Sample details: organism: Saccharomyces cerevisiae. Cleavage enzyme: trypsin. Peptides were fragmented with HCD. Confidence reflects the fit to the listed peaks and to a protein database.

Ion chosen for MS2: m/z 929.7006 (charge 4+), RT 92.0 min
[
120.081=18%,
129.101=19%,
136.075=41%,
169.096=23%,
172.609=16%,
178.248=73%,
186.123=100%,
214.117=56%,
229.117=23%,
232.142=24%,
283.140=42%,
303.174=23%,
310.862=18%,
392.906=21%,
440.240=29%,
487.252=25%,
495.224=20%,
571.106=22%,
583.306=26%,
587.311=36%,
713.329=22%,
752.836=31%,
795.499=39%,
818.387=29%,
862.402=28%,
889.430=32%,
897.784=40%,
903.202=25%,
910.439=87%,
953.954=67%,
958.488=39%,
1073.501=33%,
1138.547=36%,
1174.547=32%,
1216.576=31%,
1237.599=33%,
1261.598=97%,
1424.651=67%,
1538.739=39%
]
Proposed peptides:
1. NVNIDGVHGPVNTESYISPGQLYSTDSGNLFHAGR	fairly high
PTMs: none; Error: +1.9 ppm; Explained intensity: 60%
Assigned peaks: 186.123 = a2, 1261.598 = y12, 910.439 = y17²⁺, 1424.651 = y13, 953.954 = y18²⁺, 214.117 = b2, 283.140 = internal PGQ, 136.075 = imm(Y), 958.488 = y9, 587.311 = y5, 1138.547 = b32³⁺, 1073.501 = y10, 889.430 = b9-NH3, 1174.547 = y11, 440.240 = y4, 232.142 = y2, 303.174 = y3, 229.117 = internal ID, 120.081 = imm(F)